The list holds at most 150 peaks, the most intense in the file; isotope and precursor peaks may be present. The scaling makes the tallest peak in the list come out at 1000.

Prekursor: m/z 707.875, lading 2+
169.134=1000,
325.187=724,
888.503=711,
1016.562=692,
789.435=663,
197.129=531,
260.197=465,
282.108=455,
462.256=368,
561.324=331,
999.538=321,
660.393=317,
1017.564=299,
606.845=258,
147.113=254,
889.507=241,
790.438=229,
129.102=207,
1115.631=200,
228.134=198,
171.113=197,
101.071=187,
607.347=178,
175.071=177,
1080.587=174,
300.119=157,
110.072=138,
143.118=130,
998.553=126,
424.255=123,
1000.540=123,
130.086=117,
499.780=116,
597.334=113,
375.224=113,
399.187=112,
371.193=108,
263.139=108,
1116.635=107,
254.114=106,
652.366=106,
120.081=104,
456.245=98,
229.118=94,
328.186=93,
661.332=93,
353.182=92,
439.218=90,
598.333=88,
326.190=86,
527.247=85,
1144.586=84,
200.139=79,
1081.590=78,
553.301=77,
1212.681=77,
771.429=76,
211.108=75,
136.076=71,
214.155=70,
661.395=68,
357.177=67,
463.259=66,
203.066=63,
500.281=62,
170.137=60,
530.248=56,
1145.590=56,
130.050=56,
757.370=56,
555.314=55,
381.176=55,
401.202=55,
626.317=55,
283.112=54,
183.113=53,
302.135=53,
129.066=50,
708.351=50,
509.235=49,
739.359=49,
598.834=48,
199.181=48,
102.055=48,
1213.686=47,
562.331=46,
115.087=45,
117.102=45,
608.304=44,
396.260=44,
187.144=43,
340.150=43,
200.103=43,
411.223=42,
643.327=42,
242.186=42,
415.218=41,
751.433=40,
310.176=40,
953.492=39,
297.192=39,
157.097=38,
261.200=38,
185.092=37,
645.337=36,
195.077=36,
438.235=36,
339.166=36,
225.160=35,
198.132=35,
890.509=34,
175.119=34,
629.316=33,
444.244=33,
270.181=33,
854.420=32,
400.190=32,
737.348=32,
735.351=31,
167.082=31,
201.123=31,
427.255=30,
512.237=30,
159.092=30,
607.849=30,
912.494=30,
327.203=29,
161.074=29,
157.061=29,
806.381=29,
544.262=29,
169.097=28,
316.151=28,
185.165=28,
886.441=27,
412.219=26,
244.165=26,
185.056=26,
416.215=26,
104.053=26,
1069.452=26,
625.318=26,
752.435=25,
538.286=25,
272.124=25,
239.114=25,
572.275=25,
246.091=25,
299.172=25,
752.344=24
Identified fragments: y_1+ +K = 147.11; y_2+ +L = 260.20; y_3+ +D = 375.22; y_4+ +S = 462.26; y_5+ +V = 561.32; y_6+ +V = 660.39; y_7+ +E = 789.44; y_8+ +V = 888.50; y_9+ +Q = 1016.56; y_10+ +V = 1115.63; y_11+ +P = 1212.68; y_11++ = 606.85; b_2+ +DS = 203.07; b_3+ +P = 300.12; b_4+ +V = 399.19; b_5+ +Q = 527.25; b_6+ +V = 626.32; b_8+ +EV = 854.42; b_9+ +V = 953.49; y_1-H2O+ = 129.10; y_1-NH3+ = 130.09; y_2-H2O+ = 242.19; y_4-H2O+ = 444.24; y_7-H2O+ = 771.43; y_9-H2O+ = 998.55; y_9-NH3+ = 999.54; y_9-H2O++ = 499.78; b_2-H2O+ = 185.06; b_3-H2O+ = 282.11; b_4-H2O+ = 381.18; b_5-H2O+ = 509.24; b_6-H2O+ = 608.30; b_7-H2O+ = 737.35; a_2+ = 175.07; a_3+ = 272.12; a_4+ = 371.19; int SP-CO = 157.10; int SP-H2O = 167.08; int PV-CO = 169.13; int SP = 185.09; int PV = 197.13; int VQ-CO = 200.14; int VE-CO = 201.12; int VE-H2O = 211.11; int VQ = 228.13; int VE = 229.12; int VSD = 302.14; int VEV-H2O = 310.18; int SDL = 316.15; int PVQ = 325.19; int VQV = 327.20; int VEV = 328.19; int QVE-H2O = 339.17; int QVE = 357.18; int VVSD = 401.20; int SPVQ = 412.22; int EVVS = 415.22; int PVQV = 424.26; int VEVV = 427.26; int VQVE = 456.25; int PVQVE = 553.30; int PVQVEV = 652.37; Imm-Q = 101.07; Imm-E = 102.06; int PV-CO iso1 = 170.14; int PV iso1 = 198.13; y_2+ iso1 = 261.20; b_3-H2O+ iso1 = 283.11; int PVQ iso1 = 326.19; b_4+ iso1 = 400.19; y_4+ iso1 = 463.26; y_9-H2O++ iso1 = 500.28; y_5+ iso1 = 562.33; y_11++ iso1 = 607.35; y_11++ iso2 = 607.85; y_6+ iso1 = 661.40; y_7+ iso1 = 790.44; y_8+ iso1 = 889.51; y_8+ iso2 = 890.51; y_9-NH3+ iso1 = 1000.54; y_9+ iso1 = 1017.56; y_10+ iso1 = 1116.64; y_11+ iso1 = 1213.69
Best hit: DSPVQVEVVSDLK
Posterior probability: 0.99
PTMs: none
Chemical formula: C61H103N15O23
Calculated monoisotopic mass: 1413.7351 Da
Backbone bonds with an ion: 11 of 12
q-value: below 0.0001
Protein's organism: Dicentrarchus labrax
Observed mass: 1413.735 Da
Stretches of unproven order: D1-S2

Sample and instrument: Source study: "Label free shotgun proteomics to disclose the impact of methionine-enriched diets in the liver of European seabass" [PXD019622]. Species of origin: Dicentrarchus labrax. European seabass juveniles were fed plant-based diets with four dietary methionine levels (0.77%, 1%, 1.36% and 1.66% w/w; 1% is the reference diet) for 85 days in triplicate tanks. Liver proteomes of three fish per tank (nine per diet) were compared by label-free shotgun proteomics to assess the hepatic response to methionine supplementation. Proteolytic enzyme: trypsin. Acquisition was done on Q Exactive.